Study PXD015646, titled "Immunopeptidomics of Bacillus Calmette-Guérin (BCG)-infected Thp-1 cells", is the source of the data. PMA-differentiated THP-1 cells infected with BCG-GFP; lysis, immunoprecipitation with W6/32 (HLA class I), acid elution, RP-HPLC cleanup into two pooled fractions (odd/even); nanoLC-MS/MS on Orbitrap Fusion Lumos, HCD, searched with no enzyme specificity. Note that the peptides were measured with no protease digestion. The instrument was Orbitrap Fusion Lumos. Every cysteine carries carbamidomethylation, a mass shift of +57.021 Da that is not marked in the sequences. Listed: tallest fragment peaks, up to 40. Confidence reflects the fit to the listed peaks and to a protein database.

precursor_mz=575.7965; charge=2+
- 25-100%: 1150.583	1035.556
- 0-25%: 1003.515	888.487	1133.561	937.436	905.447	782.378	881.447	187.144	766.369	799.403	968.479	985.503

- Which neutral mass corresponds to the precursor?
  1149.578 Da, which is the difference m/z − 1.00728 multiplied by 2.

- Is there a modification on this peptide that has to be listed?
  No, none.

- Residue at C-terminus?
  Residue: phenylalanine (F).

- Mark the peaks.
  766.369 is y6, 782.378 is b6-NH3, 799.403 is b6, 881.447 is b7-NH3, 905.447 is y7-NH3, 968.479 is b8-NH3, 985.503 is b8, 1035.556 is y8, 1150.583 is parent

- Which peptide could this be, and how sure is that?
  DLREERVSF
Probability correct: 99%